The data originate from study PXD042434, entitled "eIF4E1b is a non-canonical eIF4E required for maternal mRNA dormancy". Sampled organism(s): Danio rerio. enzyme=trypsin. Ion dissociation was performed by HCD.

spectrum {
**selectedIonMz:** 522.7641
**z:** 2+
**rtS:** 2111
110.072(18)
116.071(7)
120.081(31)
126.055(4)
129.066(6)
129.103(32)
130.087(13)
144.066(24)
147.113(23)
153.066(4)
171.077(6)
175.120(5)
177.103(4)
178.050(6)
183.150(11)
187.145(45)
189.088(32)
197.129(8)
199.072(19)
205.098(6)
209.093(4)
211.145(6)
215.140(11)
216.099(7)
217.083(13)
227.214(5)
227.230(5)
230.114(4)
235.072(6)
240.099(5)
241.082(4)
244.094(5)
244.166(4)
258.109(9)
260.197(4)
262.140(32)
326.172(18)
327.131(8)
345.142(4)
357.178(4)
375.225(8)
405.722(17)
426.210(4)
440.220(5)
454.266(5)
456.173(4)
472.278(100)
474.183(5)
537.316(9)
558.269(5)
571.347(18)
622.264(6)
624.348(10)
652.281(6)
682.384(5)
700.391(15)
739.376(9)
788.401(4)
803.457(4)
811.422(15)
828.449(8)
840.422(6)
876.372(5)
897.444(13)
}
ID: DTQEVPLDK
How sure: 0.99
Elemental formula: C44H73N11O18; Error: +0.1 ppm; Matched intensity: 59%; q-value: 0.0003; Source protein: YTH domain-containing family protein 2 (ythdf2, E7F1H9); Position in protein: 541-549; Precursor neutral mass: 1043.514 Da; Residues the ladder does not order: D1-T2
Ion assignments: y4 (472.28), a2 (189.09), y2 (262.14), y1-H2O (129.10), y1 (147.11), b2-H2O (199.07), y5 (571.35), int(EVP) (326.17), y7-H2O++ (405.72), y6 (700.39), y7-NH3 (811.42), y1-NH3 (130.09), b2 (217.08), int(PL-CO) (183.15), int(QE) (258.11), y3 (375.23), b3-H2O (327.13), y7 (828.45), int(VP) (197.13), int(PL) (211.15), b4 (474.18), y4-H2O (454.27), y6-H2O (682.38), int(QE-H2O) (240.10), b3 (345.14), b4-H2O (456.17), int(TQ) (230.11), int(QEV) (357.18)